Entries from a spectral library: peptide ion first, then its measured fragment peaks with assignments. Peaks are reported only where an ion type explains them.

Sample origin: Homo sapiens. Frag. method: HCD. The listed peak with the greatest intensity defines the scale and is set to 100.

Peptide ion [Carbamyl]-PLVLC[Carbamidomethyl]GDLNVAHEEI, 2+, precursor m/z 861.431
1369.640/10.8% <y12>
1256.558/10.5% <y11>
1239.531/3.4% <y11-NH3>
1238.548/5.9% <y11-H2O>
1096.526/7.5% <y10>
1039.510/3.3% <y9>
924.480/4.4% <y8>
811.389/4.8% <y7>
697.353/4.1% <y6>
598.282/11.5% <y5>
527.246/23.8% <y4>
467.189/4.2% <int(AHEE)>
466.302/7.5% <b4>
446.170/4.6% <int(LC[Carbamidomethyl]GD)>
396.152/2.8% <int(HEE)>
353.218/53.5% <b3>
338.145/6.9% <int(AHE)>
333.086/4.9% <int(C[Carbamidomethyl]GD)>
325.223/13.5% <a3>
267.109/8.9% <int(HE)>
254.150/100.0% <b2>
226.155/22.7% <a2>
209.103/6.5% <int(AH)>
141.066/35.9% <b1>
Confidence: confident, 99%

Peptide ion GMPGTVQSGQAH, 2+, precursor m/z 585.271
981.475/15.3% <y10>
884.427/6.8% <y9>
827.402/7.3% <y8>
726.352/7.3% <y7>
627.287/16.8% <y6>
610.256/23.7% <y6-NH3>
499.226/13.6% <y5>
491.242/100.0% <y10++>
482.237/36.5% <y10-H2O++>
412.194/5.5% <y4>
355.198/4.0% <int(PGTV)>
256.130/7.6% <int(PGT)>
238.119/5.2% <int(PGT-H2O)>
227.114/6.1% <y2>
161.074/5.1% <a2>
156.077/27.7% <y1>
155.082/6.4% <int(PG)>
110.071/12.3% <H immonium>
Confidence: confident, 99%

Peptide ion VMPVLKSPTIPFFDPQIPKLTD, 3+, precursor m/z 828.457
1417.732/21.3% <y12>
1320.681/5.6% <y11>
1173.616/10.8% <y10>
1066.630/17.8% <b10>
1026.545/11.1% <y9>
953.546/5.7% <b9>
911.516/64.5% <y8>
755.444/8.8% <b7>
732.328/8.3% <int(PFFDPQ)>
686.405/16.9% <y6>
677.434/11.2% <int(PQIPKL)>
622.391/5.8% <int(PVLKSP)>
573.323/100.0% <y5>
555.310/8.0% <y5-H2O>
540.320/6.6% <b5>
525.338/10.3% <int(PVLKS)>
507.222/49.6% <int(PFFD)>
456.262/17.3% <y8++>
440.285/8.9% <int(PKLT)>
438.308/9.8% <int(PVLK)>
392.196/8.3% <int(PFF)>
339.238/12.7% <int(IPK)>
339.201/13.1% <int(PQI)>
310.211/13.8% <int(PVL)>
245.128/25.2% <int(PF)>
242.185/8.9% <int(LK)>
235.091/8.9% <y2>
231.116/13.8% <b2>
226.154/28.2% <int(PK)>
226.118/26.9% <int(PQ)>
217.133/24.2% <int(PF-CO)>
203.121/43.6% <a2>
197.128/17.9% <int(PV)>
Confidence: confident, 99%

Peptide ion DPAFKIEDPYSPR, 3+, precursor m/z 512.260
976.472/18.2% <y8>
863.388/16.6% <y7>
801.411/8.7% <b7>
734.347/9.1% <y6>
619.320/100.0% <y5>
552.788/10.0% <y9++>
522.266/36.1% <y4>
359.204/38.9% <y3>
310.164/34.3% <y5++>
284.124/17.8% <b3>
276.170/13.6% <int(FK)>
272.171/13.7% <y2>
255.145/11.8% <y2-NH3>
213.087/24.0% <b2>
185.092/53.7% <a2>
175.119/28.3% <y1>
169.097/10.4% <int(PA)>
136.076/21.3% <Y immonium>
120.081/75.6% <F immonium>
Confidence: probable, 90%